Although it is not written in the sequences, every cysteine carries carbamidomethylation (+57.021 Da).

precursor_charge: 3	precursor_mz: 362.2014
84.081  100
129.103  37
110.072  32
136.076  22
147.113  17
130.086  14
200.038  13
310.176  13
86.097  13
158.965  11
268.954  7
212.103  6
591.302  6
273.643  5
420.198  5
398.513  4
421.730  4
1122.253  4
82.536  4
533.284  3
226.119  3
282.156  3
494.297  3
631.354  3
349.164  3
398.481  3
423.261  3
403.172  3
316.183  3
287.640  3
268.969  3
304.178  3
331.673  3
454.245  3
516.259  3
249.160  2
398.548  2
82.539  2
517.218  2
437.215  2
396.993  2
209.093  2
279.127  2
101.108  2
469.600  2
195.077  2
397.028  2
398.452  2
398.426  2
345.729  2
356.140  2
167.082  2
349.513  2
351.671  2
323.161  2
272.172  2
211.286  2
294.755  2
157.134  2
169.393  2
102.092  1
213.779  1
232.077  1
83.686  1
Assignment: KNPNHAIYK
Match confidence: 0.99
Runners-up: none close
Calculated monoisotopic mass: 1083.5825 Da
Backbone bonds with an ion: 6 of 8
Precursor neutral mass: 1083.582 Da
Assigned peaks: {"84.081": "imm K-17", "86.097": "imm L/I", "101.108": "a(1)", "110.072": "imm H", "129.103": "y(1)-18", "130.086": "y(1)-17", "136.076": "imm Y", "147.113": "y(1)", "226.119": "b(2)-17", "287.640": "b(5)-17^2+", "310.176": "y(2)", "316.183": "y(5)^2+", "323.161": "b(6)-17^2+", "331.673": "b(6)^2+", "349.164": "int. PNH", "420.198": "int. PNHA", "421.730": "y(7)^2+", "423.261": "y(3)", "437.215": "b(4)-17", "454.245": "b(4)", "494.297": "y(4)", "533.284": "int. PNHAI", "591.302": "b(5)", "631.354": "y(5)"}

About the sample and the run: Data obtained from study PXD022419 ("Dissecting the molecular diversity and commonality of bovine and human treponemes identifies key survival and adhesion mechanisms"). Sample details: organism: Treponema phagedenis; material: cell pellet. Digestion: trypsin. MS instrument: Q Exactive.